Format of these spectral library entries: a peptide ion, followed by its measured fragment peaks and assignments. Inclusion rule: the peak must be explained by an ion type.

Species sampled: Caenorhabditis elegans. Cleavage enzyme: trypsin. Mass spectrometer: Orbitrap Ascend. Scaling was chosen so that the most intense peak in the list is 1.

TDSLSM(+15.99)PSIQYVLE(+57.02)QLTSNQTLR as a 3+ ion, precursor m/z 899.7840
1451.7054   0.08 b13
1359.7236   0.18 y11
1342.6981   0.05 y11-NH3
1338.6240   0.09 b12
1320.6132   0.04 b12-H2O
1246.6379   0.20 y10
1239.5571   0.10 b11
1076.4897   0.11 b10
1060.5747   0.44 y9
1043.5509   0.09 y9-NH3
1024.5486   0.10 y17++ isotope
1024.0447   0.06 y17++
1015.5367   0.06 y17-NH3++
932.5149   0.44 y8
915.4937   0.04 y8-NH3
819.4318   1.00 y7
802.4086   0.05 y7-NH3
718.3842   0.52 y6
701.3583   0.05 y6-NH3
688.3674   0.09 internal PSIQYV
651.2651   0.15 b6
633.2549   0.11 b6-H2O
631.3543   0.21 y5
589.2968   0.09 internal PSIQY
517.3094   0.12 y4
428.2137   0.05 internal LE(+57.02)Q
426.2343   0.09 internal PSIQ
389.2503   0.14 y3
304.1136   0.06 b3
300.1556   0.07 internal LE(+57.02)
288.2029   0.09 y2
286.1029   0.06 b3-H2O
242.1495   0.05 internal IQ
217.0823   0.04 b2
175.1188   0.19 y1
136.0757   0.18 immonium Y
Probability correct: 0.90

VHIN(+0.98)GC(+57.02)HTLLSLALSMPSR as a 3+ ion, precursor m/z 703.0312
1288.7365   0.11 y12
1187.6780   0.25 y11
1074.5994   0.56 y10
961.5143   0.95 y9
935.9778   0.56 y17++
926.9741   0.12 y17-H2O++
879.9376   0.23 y16++ isotope
879.4352   0.15 y16++
874.4809   0.37 y8
809.4249   0.09 b15++
800.4161   0.12 b15-H2O++
765.9102   0.15 b14++
761.3976   0.97 y7
709.8674   0.42 b13++ isotope
709.3673   0.41 b13++
697.0283   0.18 prec-H2O+++
690.3603   0.77 y6
673.8484   0.14 b12++
664.8421   0.36 b12-H2O++
617.3047   0.28 b11++
608.2999   0.50 b11-H2O++
577.2764   0.82 y5
573.7900   0.34 b10++
564.7849   0.08 b10-H2O++
517.2474   0.33 b9++
508.2423   0.20 b9-H2O++
490.2444   0.28 y4
460.7056   0.42 b8++
451.7003   0.24 b8-H2O++
410.1796   0.10 b7++
359.2036   0.37 y3
350.2178   0.21 b3
342.1774   0.09 y3-NH3
237.1345   1.00 b2
209.1397   0.13 a2
175.1190   0.09 y1
110.0712   0.30 immonium H
Probability correct: 0.95